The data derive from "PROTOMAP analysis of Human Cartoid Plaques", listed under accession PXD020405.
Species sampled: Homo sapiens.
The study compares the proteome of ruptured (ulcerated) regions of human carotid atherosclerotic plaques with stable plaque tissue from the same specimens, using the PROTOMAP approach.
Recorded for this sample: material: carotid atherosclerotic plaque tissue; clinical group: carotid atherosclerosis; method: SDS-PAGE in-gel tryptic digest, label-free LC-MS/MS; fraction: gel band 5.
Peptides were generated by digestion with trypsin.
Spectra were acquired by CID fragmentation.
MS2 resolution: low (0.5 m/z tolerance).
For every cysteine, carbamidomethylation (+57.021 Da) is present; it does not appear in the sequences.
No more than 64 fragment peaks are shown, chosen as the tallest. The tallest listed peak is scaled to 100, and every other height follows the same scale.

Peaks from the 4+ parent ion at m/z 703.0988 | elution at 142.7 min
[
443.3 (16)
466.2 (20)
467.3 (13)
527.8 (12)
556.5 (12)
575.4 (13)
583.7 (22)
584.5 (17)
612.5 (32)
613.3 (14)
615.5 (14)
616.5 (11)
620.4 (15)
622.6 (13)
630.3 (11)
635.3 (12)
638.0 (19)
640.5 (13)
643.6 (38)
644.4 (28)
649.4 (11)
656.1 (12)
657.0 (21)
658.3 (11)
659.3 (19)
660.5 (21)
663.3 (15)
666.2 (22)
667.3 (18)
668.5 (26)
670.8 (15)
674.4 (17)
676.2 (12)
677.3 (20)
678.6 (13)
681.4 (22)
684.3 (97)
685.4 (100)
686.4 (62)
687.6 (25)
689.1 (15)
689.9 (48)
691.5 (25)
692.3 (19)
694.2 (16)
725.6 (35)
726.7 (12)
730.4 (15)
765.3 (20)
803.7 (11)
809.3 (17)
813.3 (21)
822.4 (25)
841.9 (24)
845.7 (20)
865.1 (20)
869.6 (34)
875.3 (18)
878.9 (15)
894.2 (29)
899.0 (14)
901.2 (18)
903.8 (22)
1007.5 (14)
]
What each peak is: y6 (643.6), y7 (730.4), y8 (845.7), y13++ (765.3), b6 (612.5), b7 (725.6), b16++ (901.2), b6 iso1 (613.3), b7 iso1 (726.7)
Best match: VEQIAAIAQELNELDYYDSPSVNAR at M+1 - 0.35 or VEQIAAIAQELN[Deamidated]ELDYYDSPSVNAR - 0.10
Deamidation and a 13C precursor both add about 1 Da.
Neutral mass: 2808.366 Da (M+1 peak)